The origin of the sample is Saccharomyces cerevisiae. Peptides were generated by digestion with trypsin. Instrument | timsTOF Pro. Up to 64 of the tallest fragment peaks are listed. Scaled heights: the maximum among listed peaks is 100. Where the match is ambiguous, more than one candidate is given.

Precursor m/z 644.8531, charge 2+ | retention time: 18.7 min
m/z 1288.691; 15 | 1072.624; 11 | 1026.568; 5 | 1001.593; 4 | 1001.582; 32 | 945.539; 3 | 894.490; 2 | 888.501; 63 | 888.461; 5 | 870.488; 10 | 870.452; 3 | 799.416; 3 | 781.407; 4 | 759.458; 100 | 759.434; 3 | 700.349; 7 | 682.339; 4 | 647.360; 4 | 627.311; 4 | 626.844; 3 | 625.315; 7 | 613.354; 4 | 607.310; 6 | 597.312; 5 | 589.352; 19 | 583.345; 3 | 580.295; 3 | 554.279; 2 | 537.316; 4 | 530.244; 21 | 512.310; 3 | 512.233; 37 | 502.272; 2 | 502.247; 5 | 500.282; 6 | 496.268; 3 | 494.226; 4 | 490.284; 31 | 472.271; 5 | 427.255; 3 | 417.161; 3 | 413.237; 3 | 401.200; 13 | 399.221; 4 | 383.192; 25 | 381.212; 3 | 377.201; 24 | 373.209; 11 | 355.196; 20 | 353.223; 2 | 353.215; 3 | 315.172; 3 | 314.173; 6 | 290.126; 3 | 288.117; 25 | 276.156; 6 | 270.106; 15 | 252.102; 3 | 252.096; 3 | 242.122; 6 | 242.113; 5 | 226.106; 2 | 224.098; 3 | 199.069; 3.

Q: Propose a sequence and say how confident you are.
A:
* ESALELGVLTEK (confident)

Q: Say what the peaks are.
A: 276.156 (y2); 377.201 (y3); 490.284 (y4); 589.352 (y5); 759.458 (y7); 888.501 (y8); 1001.593 (y9); 1072.624 (y10); 288.117 (b3); 401.200 (b4); 530.244 (b5); 700.349 (b7); 799.416 (b8); 472.271 (y4-H2O); 870.488 (y8-H2O); 199.069 (b2-H2O); 270.106 (b3-H2O); 383.192 (b4-H2O); 512.233 (b5-H2O); 625.315 (b6-H2O); 682.339 (b7-H2O); 781.407 (b8-H2O); 894.490 (b9-H2O); 373.209 (a4); 502.247 (a5); 1288.691 (prec); 399.221 (int ELGV); 413.237 (int LELG); 427.255 (int ALEL)

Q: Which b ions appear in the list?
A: b3, b4, b5, b7 and b8.

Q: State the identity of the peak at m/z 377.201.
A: The peak at m/z 377.201 belongs to y3, i.e. the last 3 residues (TEK), charge 1+.

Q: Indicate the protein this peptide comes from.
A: Fumarate hydratase, mitochondrial (FUM1, P08417), residues 462 to 473.